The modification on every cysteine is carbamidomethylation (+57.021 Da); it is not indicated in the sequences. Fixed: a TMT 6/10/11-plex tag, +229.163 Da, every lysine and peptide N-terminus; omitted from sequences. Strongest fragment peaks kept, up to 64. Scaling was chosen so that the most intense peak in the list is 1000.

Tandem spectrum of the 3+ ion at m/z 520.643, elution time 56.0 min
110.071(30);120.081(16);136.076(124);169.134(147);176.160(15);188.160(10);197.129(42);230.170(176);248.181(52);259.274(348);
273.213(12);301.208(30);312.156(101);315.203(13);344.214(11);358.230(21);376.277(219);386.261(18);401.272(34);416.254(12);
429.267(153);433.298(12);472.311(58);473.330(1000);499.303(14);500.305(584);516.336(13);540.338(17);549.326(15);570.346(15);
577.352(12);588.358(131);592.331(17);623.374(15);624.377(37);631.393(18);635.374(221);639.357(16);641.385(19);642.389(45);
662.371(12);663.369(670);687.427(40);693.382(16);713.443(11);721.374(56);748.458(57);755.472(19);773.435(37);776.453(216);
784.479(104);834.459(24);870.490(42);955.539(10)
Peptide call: AGAAYLPVDPK
ID confidence: confident
Chemical formula: C67[13C]8H120N14[15N]2O19 | Calculated monoisotopic mass: 1558.9125 Da | Cleavages seen: 10 of 10 | Protein's organism: Bacillus subtilis | Observed mass: 1558.907 Da | Residues whose order the peaks leave open: none
Ion assignments:
376.277: y(1)
473.330: y(2)
588.358: y(3)
687.427: y(4)
344.214: y(4)(2+)
784.479: y(5)
301.208: b(1)
358.230: b(2)
429.267: b(3)
500.305: b(4)
663.369: b(5)
776.453: b(6)
570.346: y(3)-H2O
273.213: a(1)
401.272: a(3)
472.311: a(4)
635.374: a(5)
748.458: a(6)
169.134: int(PV-CO)
197.129: int(PV)
312.156: int(PVD)
136.076: Y immonium
230.170: intact tag

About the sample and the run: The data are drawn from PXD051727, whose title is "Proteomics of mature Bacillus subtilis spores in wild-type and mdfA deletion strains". The biological source of the sample is Bacillus subtilis PY79. The sample: strain: PY79; material: mature spores; extract: high pH reversed-phase peptide fraction; fraction: 4. Proteins were digested with trypsin. Spectra from Orbitrap Fusion.